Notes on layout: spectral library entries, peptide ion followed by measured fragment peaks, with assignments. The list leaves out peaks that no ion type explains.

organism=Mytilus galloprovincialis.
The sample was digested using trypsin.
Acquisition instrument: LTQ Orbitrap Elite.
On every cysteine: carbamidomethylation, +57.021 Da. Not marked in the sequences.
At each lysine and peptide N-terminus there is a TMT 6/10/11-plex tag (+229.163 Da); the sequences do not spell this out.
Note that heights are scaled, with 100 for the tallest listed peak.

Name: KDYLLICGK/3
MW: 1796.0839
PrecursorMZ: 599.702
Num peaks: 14
136.076 8 imm(Y)
230.170 50 intact tag
433.297 34 y(2)
593.328 100 y(3)
702.453 23 b(2)
706.411 53 y(4)
819.496 23 y(5)
865.509 9 b(3)
932.578 11 y(6)
950.603 22 a(4)
978.604 45 b(4)
1063.689 9 a(5)
1091.681 36 b(5)
1095.639 11 y(7)
Conf.: 0.99

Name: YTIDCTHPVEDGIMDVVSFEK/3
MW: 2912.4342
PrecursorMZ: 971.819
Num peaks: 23
110.071 91 imm(H)
120.081 14 imm(F)
230.170 100 intact tag
376.275 37 y(1)
393.233 14 b(1)
494.281 17 b(2)
498.222 11 internal-PVEDG
505.319 18 y(2)
583.309 8 y(8)-H2O++
607.365 13 b(3)
652.388 18 y(3)
722.393 57 b(4)
739.419 79 y(4)
809.376 11 b(12)++
838.487 30 y(5)
854.434 19 a(5)
882.424 62 b(5)
937.555 30 y(6)
955.475 27 a(6)
965.466 25 b(6)-H2O
983.472 86 b(6)
1092.533 36 a(7)
1120.522 46 b(7)
Conf.: 0.99